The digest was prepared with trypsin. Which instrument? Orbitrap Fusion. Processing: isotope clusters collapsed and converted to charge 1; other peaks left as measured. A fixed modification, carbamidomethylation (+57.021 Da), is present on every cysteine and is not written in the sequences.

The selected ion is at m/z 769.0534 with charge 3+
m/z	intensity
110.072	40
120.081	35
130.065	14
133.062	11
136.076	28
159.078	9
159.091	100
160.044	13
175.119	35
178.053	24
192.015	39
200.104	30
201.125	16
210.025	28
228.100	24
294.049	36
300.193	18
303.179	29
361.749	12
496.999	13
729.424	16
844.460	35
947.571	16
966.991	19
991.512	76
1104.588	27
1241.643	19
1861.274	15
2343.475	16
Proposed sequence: SGTQDEIVYAHIFDAILEQR (good)
Modifications: none | Chemical formula: C102H157N27O34 | Calculated monoisotopic mass: 2304.1386 Da | Precursor error: -0.1 ppm | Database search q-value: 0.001 | Order taken from the database: S1-A10, A15-E18
Fragment assignments:
110.07: immonium H
120.08: immonium F
136.08: immonium Y
159.08: internal GT
175.12: y_1
228.10: b_3-H2O
303.18: y_2
729.42: y_6
844.46: y_7
991.51: y_8
1104.59: y_9
1241.64: y_10